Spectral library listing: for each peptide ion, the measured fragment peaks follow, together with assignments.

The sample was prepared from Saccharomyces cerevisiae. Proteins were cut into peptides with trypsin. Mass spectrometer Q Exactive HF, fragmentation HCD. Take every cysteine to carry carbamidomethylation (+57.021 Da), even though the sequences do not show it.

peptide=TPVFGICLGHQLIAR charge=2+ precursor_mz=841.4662
120.081 41 imm F
129.103 17
130.086 7
133.044 8 imm C(cam)
133.086 15
136.076 20
137.060 10
147.113 12
155.081 7
161.060 9
167.069 13
169.134 34 internal-PV-28
171.113 47 a_2
173.129 8
175.120 36 y_1
181.050 9
197.128 27 internal-PV
199.075 7
199.109 51 b_2
201.124 9
205.097 7 internal-FG
207.066 7
209.082 8
213.091 100
219.150 8
223.061 8
225.092 19
229.121 8
236.139 9
246.126 7
246.156 13 y_2
248.069 18
251.092 12
270.145 11
280.165 22 b_3-18
298.176 51 b_3
304.166 9 internal-VFG
319.133 97
331.136 10
333.112 7
344.197 9 internal-PVF
359.240 9 y_3
361.154 13
401.218 15 internal-PVFG
417.249 7 a_4
436.230 8 internal-LGHQ
445.245 7 b_4
472.327 14 y_4
484.255 7 b_5-18
502.265 10 b_5
534.291 7 y_9(2+)
600.387 12 y_5
693.385 11
737.446 16 y_6
738.438 8
794.463 49 y_7
907.550 30 y_8
1067.578 63 y_9
1069.570 9
1180.670 17 y_10
1237.684 62 y_11
1384.756 51 y_12
1483.836 15 y_13
1484.826 15 y_13 iso1
Confidence: confident

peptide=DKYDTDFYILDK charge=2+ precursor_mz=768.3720
107.050 7
110.072 9
120.081 16 imm F
129.103 100 y_1-18
130.087 17 y_1-17
136.076 47 imm Y
137.060 11
147.044 4
147.113 28 y_1
151.039 5
167.069 7
173.129 6
175.119 5
180.102 4
183.064 5
184.108 8
198.124 5
201.123 5
209.093 25
213.090 6
215.140 4
217.082 5
219.746 14
226.119 38 b_2-18
227.101 7 b_2-17
237.124 6
239.114 11
244.129 18 b_2
248.161 4
249.161 4
255.066 6
258.109 4
262.140 29 y_2
263.103 5
267.066 15
268.095 6
277.154 5
279.098 7
283.144 5
286.104 9
299.091 6
311.138 8
320.161 6
327.088 5
327.119 5
329.102 6
332.107 9
361.107 11
364.151 9 internal-TDF
368.158 5
375.225 19 y_3
389.183 7 b_3-18
407.194 10 b_3
417.119 12
426.165 8 internal-DFY
429.118 11
451.181 4
479.178 9 internal-DTDF
488.310 10 y_4
495.172 6 internal-YDTD
527.216 5 internal-TDFY
614.247 6
642.242 12
651.377 5 y_5
Confidence: confident

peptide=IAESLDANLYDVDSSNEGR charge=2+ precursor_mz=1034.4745
157.133 26 a_2
158.092 7 y_1-17
173.092 7 internal-AE-28
173.128 12 internal-SL-28
175.118 16 y_1
183.112 8 internal-SL-18
185.128 42 b_2
186.087 7 internal-AN
187.070 5 internal-DA
199.072 8 internal-ES-18
201.087 18 internal-AE
201.123 11 internal-SL
217.081 6 internal-ES
219.539 32
219.566 16
229.118 5 internal-LD
232.139 35 y_2
253.190 6
270.107 16 internal-AES-18
288.117 16 internal-AES
296.196 8
301.112 9 internal-DAN
312.154 11
314.170 13 b_3
316.149 12 internal-SLD
333.112 7
355.195 5
367.232 7
382.233 7
383.190 16 b_4-18
401.201 10 b_4
414.197 8 internal-LDAN
427.178 10
445.193 6 internal-ESLD
475.229 5 y_4
484.206 5
486.289 6
498.219 8
516.229 7
562.257 12 y_5
569.259 5
629.205 5
629.310 7 b_6
630.212 5
631.279 7 y_6-18
649.287 100 y_6
747.277 6 y_7-17
764.315 32 y_7
765.330 6
863.385 56 y_8
961.386 5 y_9-17
978.407 39 y_9
1141.472 68 y_10
1151.454 5
1254.560 28 y_11
1351.555 9 y_12-17
1368.607 27 y_12
1422.576 5
1439.639 25 y_13
1537.630 8 y_14-17
1554.656 29 y_14
1667.719 7
1668.768 6
1754.769 7 y_16
Confidence: confident

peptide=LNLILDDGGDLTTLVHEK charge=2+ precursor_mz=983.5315
137.060 5
147.112 6 y_1
167.070 4
181.049 4
183.113 9
187.107 13
199.075 6
199.180 10
200.139 9 a_2
211.107 9 b_2-17
213.091 12
215.102 13
221.129 10
225.093 11
227.103 5
227.175 6
228.134 100 b_2
229.116 4
233.165 4
237.135 4
249.123 7
253.086 35
258.145 6 y_2-18
267.109 13
271.097 9
276.156 5 y_2
284.124 5
296.197 7
298.140 22
316.150 12
319.132 7
326.170 4
341.218 50 b_3
345.100 6
347.128 66
351.124 8
388.255 5
397.209 5
409.281 8
411.157 4
412.162 4
413.214 23 y_3
426.309 4 a_4
439.227 4
445.208 8
454.301 5 b_4
481.168 4
496.276 4
512.286 11 y_4
517.296 5
625.347 4
726.412 4 y_6
748.181 5
827.459 6 y_7
899.477 8
900.487 10
940.546 4 y_8
965.305 4
1169.605 8 y_11
1284.627 7 y_12
1389.620 5
1399.663 12 y_13
1512.750 14 y_14
1513.730 7
Confidence: confident